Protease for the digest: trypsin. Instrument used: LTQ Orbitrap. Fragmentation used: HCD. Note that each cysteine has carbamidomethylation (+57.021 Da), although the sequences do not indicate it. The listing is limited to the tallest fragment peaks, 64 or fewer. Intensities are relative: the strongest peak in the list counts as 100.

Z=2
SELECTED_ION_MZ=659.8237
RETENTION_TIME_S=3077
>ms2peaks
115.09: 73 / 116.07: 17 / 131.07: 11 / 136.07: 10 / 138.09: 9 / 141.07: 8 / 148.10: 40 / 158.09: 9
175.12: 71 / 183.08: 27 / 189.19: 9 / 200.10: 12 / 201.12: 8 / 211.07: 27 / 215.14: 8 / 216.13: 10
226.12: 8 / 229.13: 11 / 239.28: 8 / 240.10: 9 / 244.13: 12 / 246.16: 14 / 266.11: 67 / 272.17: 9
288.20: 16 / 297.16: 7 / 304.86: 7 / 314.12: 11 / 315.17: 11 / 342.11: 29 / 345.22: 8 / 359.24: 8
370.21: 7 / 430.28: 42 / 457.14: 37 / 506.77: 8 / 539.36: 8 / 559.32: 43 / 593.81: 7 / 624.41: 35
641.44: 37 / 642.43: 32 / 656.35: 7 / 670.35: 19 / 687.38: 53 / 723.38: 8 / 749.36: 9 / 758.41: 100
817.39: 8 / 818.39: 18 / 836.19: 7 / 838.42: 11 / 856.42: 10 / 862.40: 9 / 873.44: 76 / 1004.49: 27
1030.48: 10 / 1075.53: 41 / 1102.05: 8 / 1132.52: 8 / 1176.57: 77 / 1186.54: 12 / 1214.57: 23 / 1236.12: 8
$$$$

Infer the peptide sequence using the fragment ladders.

Precursor record: m/z 659.8237 | charge 2+ | neutral mass 1317.633 Da.

y series, C-terminal end first, starting from the mass of water plus a proton (19.018):
y1 175.12: +156.10 = R
y2 246.16: +71.04 = A
y3 359.24: +113.08 = L/I
y4 430.28: +71.04 = A
y5 559.32: +129.04 = E
y6 687.38: +128.06 = Q
y7 758.41: +71.03 = A
y8 873.44: +115.03 = D
y9 1004.49: +131.05 = M
y10 1075.53: +71.04 = A
y11 1176.57: +101.04 = T
What is left from the last y ion to MH+: 142.07 = maybe A + A

b series, read from the N-terminus, starting from a proton (1.007):
b2 244.13: +243.12 = possibly D + K, or R + S (order not shown)
b3 315.17: +71.04 = A

These singly charged ions give only part of the sequence: <gap 142.07>TAMDAQEALAR. Leu and Ile weigh the same, so both are written L.

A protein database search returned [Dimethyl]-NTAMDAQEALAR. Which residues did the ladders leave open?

[Dimethyl]-N weighs 142.074, for the gap of 142.07.
Whole peptide: calculated 1317.635 Da, measured 1317.633.

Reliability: 90%
Matched peaks: 115.09 -> a1, 158.09 -> y1-NH3, 175.12 -> y1, 200.10 -> internal AQ, 216.13 -> a2, 226.12 -> b2-H2O, 229.13 -> y2-NH3, 244.13 -> b2, 246.16 -> y2, 297.16 -> b3-H2O, 315.17 -> b3, 359.24 -> y3, 430.28 -> y4, 559.32 -> y5, 670.35 -> y6-NH3, 687.38 -> y6, 758.41 -> y7, 856.42 -> y8-NH3, 873.44 -> y8, 1004.49 -> y9, 1075.53 -> y10, 1176.57 -> y11